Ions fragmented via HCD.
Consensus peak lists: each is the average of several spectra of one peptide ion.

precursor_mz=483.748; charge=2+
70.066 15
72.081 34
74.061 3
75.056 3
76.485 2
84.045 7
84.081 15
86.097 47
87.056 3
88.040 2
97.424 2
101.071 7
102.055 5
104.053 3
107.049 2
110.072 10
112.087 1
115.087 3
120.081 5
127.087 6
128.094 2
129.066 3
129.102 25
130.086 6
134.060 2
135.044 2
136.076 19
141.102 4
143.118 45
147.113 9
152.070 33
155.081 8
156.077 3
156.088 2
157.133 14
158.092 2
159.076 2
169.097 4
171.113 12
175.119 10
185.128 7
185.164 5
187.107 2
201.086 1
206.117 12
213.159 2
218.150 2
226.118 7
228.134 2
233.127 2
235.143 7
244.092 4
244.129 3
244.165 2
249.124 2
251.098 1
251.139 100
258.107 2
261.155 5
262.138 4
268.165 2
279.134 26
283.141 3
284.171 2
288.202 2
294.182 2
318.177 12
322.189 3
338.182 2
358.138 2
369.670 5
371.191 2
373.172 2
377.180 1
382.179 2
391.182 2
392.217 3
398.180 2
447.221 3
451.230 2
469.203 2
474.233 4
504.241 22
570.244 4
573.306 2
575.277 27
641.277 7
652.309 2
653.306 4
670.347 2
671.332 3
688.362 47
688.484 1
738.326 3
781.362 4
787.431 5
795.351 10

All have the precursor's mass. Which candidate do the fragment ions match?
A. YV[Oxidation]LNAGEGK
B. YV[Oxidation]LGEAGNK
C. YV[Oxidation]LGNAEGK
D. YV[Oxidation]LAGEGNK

D, sequence YV[Oxidation]LAGEGNK.

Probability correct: 99%
Identified fragments:
Imm-V 72.081
Imm-E-H2O 84.045
Imm-K-NH3 84.081
Imm-L/I 86.097
Imm-N 87.056
int AG-CO 101.071
Imm-E 102.055
int AG 129.066
y1-H2O 129.102
y1-NH3 130.086
Imm-Y 136.076
y1 147.113
int LA-CO 157.133
int LA 185.128
int GEG 244.092
y2-NH3 244.129
a2 251.139
int AGE 258.107
y2 261.155
b2 279.134
y3 318.177
int GEGN 358.138
int LAGE 371.191
b3 392.217
y4 447.221
y5 504.241
y6 575.277
y7-H2O 670.347
y7-NH3 671.332
y7 688.362